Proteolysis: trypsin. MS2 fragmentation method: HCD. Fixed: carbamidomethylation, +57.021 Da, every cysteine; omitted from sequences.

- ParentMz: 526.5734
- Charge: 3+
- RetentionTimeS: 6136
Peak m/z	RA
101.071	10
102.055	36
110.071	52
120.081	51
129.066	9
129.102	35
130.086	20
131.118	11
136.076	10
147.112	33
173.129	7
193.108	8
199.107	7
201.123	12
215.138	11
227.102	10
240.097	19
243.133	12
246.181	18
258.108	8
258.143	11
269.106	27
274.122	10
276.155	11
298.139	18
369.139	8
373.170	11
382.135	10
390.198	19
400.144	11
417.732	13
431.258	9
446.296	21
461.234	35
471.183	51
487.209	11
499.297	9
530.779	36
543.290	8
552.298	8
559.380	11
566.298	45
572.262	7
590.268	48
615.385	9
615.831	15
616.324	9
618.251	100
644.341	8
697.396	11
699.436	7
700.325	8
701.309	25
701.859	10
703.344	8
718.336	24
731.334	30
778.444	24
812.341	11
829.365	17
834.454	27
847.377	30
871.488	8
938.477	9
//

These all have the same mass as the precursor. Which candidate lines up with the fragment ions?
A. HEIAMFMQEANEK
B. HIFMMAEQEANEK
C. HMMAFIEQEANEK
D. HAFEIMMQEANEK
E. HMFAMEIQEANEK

Option C.

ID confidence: 0.99
Peaks accounted for:
101.071 → imm Q
102.055 → imm E
110.071 → imm H
120.081 → imm F
129.102 → y1-H2O
130.086 → y1-NH3
147.112 → y1
215.138 → internal IE-CO
240.097 → internal EQ-H2O
243.133 → internal IE
258.108 → internal EQ
258.143 → y2-H2O
269.106 → b2
276.155 → y2
373.170 → y3-NH3
382.135 → b3-H2O
390.198 → y3
400.144 → b3
461.234 → y4
471.183 → b4
572.262 → y5-H2O
618.251 → b5
700.325 → y6-H2O
701.309 → y6-NH3
703.344 → a6
718.336 → y6
731.334 → b6
829.365 → y7-H2O
847.377 → y7